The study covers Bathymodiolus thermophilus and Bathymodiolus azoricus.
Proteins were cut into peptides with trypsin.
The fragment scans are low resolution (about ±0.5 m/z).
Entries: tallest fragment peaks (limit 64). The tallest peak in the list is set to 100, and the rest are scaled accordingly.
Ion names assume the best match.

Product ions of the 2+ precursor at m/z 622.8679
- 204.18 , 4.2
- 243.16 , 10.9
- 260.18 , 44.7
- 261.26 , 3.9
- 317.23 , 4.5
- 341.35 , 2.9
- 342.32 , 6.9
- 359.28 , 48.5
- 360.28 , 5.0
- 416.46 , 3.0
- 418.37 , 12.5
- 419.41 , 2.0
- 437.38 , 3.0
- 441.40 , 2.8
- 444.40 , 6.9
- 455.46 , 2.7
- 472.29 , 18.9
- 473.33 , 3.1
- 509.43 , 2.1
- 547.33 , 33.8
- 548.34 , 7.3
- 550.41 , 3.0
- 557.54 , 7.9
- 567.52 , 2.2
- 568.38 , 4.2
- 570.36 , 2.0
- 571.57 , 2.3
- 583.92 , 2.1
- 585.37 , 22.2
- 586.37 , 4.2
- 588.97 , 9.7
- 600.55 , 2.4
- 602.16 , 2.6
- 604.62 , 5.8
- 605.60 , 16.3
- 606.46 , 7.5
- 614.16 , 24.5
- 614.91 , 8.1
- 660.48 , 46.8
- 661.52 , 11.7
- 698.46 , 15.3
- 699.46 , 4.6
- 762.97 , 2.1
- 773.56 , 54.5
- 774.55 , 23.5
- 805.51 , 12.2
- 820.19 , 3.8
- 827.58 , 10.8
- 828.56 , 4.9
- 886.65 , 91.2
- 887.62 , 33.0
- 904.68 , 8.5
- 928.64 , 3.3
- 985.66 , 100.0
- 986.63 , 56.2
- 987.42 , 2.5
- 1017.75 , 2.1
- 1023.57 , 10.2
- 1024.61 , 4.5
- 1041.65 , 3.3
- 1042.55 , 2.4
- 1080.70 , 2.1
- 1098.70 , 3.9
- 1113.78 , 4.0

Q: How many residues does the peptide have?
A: It has 11 residues.

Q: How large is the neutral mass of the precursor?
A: By the relation M = (m/z − 1.00728) × 2, M is 1243.721 Da.

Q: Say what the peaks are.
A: y2+ (204.18), b2-NH3+ (243.16), b2+ (260.18), y3+ (317.23), b3-H2O+ (341.35), b3-NH3+ (342.32), b3+ (359.28), b3+ isotope (360.28), y4+ (418.37), y4+ isotope (419.41), b4+ (472.29), b4+ isotope (473.33), y5+ (547.33), y5+ isotope (548.34), b5-H2O+ (567.52), b5-NH3+ (568.38), b5+ (585.37), b5+ isotope (586.37), precursor-H2O++ (614.16), y6+ (660.48), y6+ isotope (661.52), b6+ (698.46), b6+ isotope (699.46), y7+ (773.56), y7+ isotope (774.55), b7+ (827.58), b7+ isotope (828.56), y8+ (886.65), y8+ isotope (887.62), b8+ (928.64), y9+ (985.66), y9+ isotope (986.63), b9-H2O+ (1023.57), b9+ (1041.65), b9+ isotope (1042.55), b10-H2O+ (1080.70), b10+ (1098.70), y10+ (1113.78)

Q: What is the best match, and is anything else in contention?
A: MQVILLETIGK
Chance of being right: 0.99

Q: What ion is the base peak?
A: Identity of m/z 985.66: y9+ - the last 9 residues (VILLETIGK), charge 1+.

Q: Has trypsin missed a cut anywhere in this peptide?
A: Missed cleavages: none.

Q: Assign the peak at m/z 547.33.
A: Ion: y5+. m/z: 547.33. Corresponds to the last 5 residues (ETIGK), charge 1+.